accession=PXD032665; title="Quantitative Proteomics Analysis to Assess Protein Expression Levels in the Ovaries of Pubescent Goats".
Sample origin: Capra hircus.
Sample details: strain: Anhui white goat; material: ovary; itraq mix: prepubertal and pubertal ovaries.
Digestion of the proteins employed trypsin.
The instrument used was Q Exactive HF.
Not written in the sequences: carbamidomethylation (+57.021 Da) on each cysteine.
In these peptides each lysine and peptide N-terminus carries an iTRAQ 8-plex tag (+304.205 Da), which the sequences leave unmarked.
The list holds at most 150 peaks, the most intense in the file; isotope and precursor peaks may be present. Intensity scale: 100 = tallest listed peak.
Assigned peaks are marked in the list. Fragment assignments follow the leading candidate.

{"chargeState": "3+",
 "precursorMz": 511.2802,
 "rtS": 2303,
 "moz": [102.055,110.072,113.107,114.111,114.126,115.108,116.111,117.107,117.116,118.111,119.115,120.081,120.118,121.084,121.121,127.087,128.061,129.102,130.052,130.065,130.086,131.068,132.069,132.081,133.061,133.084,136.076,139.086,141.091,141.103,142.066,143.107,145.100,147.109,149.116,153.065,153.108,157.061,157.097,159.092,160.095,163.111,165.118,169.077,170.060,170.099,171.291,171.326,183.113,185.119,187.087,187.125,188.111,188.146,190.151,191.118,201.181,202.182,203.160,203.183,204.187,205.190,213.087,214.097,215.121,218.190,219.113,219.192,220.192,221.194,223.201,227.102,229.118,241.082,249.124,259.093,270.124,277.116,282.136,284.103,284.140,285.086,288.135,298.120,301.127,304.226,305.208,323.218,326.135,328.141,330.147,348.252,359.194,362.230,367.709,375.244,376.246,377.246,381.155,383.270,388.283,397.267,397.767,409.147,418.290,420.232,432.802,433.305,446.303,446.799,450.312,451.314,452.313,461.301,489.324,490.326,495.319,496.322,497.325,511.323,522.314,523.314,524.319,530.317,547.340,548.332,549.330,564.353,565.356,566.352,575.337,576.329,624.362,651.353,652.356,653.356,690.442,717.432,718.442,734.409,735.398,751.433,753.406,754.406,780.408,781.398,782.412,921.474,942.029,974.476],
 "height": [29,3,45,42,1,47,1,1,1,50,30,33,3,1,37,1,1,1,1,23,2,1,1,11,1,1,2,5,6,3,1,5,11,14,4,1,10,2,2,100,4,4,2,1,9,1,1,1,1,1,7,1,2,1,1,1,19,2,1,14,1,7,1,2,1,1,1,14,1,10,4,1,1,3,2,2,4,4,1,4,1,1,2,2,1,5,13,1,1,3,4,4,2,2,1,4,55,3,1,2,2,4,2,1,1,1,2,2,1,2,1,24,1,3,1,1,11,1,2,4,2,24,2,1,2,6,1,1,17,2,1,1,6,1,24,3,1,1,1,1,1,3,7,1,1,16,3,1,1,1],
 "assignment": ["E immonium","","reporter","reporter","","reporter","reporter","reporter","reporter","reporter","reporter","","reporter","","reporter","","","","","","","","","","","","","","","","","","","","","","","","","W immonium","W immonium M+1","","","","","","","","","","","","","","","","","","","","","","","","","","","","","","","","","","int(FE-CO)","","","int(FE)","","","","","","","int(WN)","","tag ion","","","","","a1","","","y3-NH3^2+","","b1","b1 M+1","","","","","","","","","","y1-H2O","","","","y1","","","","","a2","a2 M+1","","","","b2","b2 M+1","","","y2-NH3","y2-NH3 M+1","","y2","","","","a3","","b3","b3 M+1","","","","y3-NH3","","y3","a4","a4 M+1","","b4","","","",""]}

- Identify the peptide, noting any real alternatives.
  AFEEWNK [confident]

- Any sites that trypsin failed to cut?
  No, none.

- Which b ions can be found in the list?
  b1, b2, b3 and b4.

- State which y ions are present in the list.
  y1, y2 and y3.